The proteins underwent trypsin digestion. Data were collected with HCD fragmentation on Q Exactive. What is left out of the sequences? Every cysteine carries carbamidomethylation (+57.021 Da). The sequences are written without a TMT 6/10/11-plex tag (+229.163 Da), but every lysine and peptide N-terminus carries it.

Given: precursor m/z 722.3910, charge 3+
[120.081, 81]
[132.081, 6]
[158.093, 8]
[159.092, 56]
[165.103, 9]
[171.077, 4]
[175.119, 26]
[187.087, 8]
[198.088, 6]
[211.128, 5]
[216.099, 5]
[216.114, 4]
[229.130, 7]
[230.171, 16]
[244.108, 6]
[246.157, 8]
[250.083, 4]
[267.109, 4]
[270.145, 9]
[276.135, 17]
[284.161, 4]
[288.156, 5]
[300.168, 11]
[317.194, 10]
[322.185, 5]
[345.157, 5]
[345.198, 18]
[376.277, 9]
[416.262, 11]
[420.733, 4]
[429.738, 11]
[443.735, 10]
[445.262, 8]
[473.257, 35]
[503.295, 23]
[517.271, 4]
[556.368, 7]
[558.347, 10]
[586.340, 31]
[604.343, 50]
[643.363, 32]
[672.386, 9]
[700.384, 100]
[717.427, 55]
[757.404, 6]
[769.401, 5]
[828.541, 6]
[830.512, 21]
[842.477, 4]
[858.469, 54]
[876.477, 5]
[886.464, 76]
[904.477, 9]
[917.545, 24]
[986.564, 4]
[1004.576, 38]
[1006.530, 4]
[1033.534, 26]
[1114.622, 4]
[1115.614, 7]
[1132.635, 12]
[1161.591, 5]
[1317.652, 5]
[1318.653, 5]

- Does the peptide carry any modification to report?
  No, none.

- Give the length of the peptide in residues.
  Residues: 18.

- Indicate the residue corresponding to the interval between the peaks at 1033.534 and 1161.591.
  They sit 128.057 apart, and that matches glutamine (Q) (residue mass 128.059).

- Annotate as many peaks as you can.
  - 175.119: y1 +R
- 246.157: y2 +A
- 317.194: y3 +A
- 416.262: y4 +V
- 503.295: y5 +S
- 604.343: y6 +T
- 717.427: y7 +L
- 830.512: y8 +L
- 917.545: y9 +S
- 1004.576: y10 +S
- 1132.635: y11 +Q
- 345.198: b1 +D
- 473.257: b2 +Q
- 586.340: b3 +L
- 643.363: b4 +G
- 700.384: b5 +G
- 886.464: b6 +W
- 1033.534: b7 +F
- 1161.591: b8 +Q
- 158.093: y1-NH3
- 229.130: y2-NH3
- 300.168: y3-NH3
- 986.564: y10-H2O
- 1114.622: y11-H2O
- 1115.614: y11-NH3
- 1317.652: b10-H2O
- 445.262: a2
- 558.347: a3
- 672.386: a5
- 858.469: a6
- 198.088: internal-QS-H2O
- 216.099: internal-QS
- 216.114: internal-GW-CO
- 244.108: internal-GW
- 270.145: internal-SSL-H2O
- 276.135: internal-FQ
- 288.156: internal-SSL
- 120.081: imm. F
- 159.092: imm. W
- 230.171: intact tag
- 1318.653: b10-H2O 13C

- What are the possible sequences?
  1. DQLGGWFQSSLLTSVAAR [99%]

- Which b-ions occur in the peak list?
  b1, b2, b3, b4, b5, b6, b7 and b8.

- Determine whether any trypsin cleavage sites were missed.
  No missed sites.